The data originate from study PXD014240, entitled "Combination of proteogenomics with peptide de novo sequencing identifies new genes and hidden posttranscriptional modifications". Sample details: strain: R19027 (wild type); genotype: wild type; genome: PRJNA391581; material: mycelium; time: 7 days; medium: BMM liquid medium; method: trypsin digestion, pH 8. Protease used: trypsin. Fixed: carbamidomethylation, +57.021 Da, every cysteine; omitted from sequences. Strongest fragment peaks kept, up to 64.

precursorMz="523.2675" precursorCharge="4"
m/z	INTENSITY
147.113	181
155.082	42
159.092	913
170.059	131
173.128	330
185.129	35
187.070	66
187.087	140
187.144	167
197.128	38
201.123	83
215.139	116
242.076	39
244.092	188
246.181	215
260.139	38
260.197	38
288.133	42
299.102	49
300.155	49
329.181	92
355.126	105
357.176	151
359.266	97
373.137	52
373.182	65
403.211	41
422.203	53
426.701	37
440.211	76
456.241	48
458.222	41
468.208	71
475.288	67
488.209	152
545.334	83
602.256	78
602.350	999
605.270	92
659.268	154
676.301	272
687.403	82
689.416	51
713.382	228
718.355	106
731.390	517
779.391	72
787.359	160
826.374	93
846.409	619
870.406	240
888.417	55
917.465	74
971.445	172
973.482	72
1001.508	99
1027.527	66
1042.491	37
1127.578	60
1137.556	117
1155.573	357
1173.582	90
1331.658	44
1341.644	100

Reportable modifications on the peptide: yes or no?
No reportable modification.

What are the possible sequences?
RTDDNGKTIATWEGGEIVK
Confidence in the match: confident, 99%

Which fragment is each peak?
147.11 y1+, 159.09 imm(W), 185.13 internal IA, 187.07 internal EG, 187.14 internal TI-CO, 197.13 internal TI-H2O, 215.14 internal TI, 244.09 internal EGG, 246.18 y2+, 260.14 internal TW-CO, 288.13 internal TW, 300.16 internal GEI, 357.18 internal GGEI, 359.27 y3+, 373.14 internal EGGE, 373.18 b3+, 488.21 b4+, 545.33 y5+, 602.26 b5+, 602.35 y6+, 659.27 b6+, 713.38 y7-H2O+, 731.39 y7+, 787.36 b7+, 870.41 b8-H2O+, 888.42 b8+, 917.47 y8+, 1001.51 b9+, 1155.57 b11-H2O+, 1173.58 b11+, 1341.64 b12-H2O+

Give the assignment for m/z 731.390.
The peak at m/z 731.390 is y7+: the last 7 residues (EGGEIVK), charge 1+.

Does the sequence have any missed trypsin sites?
2 missed, following R1 and K7.